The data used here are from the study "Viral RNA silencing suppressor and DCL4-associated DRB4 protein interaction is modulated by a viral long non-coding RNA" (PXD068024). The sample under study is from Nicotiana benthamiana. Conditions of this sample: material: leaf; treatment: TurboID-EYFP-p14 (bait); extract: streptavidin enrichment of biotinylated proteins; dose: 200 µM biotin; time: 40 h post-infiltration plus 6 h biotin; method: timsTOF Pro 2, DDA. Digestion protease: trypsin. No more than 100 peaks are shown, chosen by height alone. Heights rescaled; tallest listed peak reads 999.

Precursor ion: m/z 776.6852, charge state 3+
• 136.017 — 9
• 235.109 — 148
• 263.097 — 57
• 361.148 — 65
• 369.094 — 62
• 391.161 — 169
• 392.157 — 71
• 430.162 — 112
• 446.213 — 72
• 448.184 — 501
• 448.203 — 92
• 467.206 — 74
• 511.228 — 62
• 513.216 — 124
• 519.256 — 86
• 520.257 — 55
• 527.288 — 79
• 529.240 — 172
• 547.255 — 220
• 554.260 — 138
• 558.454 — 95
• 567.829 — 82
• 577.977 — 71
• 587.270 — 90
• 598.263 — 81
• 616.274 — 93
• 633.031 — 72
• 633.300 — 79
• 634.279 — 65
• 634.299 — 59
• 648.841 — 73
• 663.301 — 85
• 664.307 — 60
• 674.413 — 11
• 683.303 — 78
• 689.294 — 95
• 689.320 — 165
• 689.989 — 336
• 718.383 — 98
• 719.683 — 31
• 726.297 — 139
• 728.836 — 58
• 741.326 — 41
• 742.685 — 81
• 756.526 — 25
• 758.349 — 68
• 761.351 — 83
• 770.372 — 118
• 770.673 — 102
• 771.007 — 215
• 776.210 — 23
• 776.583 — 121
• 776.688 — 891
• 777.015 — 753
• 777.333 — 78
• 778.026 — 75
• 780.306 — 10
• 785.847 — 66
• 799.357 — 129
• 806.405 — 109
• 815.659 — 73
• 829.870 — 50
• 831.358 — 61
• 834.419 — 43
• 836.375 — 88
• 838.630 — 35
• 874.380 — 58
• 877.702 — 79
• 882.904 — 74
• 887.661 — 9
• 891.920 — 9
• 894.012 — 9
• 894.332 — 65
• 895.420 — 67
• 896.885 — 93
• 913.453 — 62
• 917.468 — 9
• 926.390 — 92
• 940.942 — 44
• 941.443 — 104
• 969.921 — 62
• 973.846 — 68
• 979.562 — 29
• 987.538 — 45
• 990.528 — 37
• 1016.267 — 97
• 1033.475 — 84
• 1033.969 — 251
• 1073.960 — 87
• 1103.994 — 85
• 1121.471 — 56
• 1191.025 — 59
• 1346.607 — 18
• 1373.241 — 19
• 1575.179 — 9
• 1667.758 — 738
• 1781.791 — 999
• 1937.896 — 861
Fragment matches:
m/z 913.453: y8
m/z 728.836: y13²⁺
m/z 785.847: y14²⁺
m/z 1667.758: y15
m/z 1781.791: y16
m/z 940.942: y17²⁺
m/z 1937.896: y18
m/z 1033.475: y19²⁺
m/z 689.320: y19³⁺
m/z 391.161: b3
m/z 448.184: b4
m/z 547.255: b5
m/z 758.349: b7
m/z 882.904: y16-NH3²⁺
m/z 529.240: b5-H2O
m/z 741.326: b7-NH3
m/z 235.109: a2
m/z 519.256: a5
m/z 770.673: parent-H2O³⁺
m/z 771.007: parent-NH3³⁺
m/z 776.688: parent³⁺
m/z 520.257: a5 13C
Leading candidate: DFQGVNPNSFDGHGNYSIGFR
Chance of being right: 0.90
PTMs: none | Precursor mass error: -0.8 ppm | Cleavages seen: 8 of 20 | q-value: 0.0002 | Measured neutral mass: 2327.034 Da | Residues the ladder does not order: D1-F2, S9-H13, G14-R21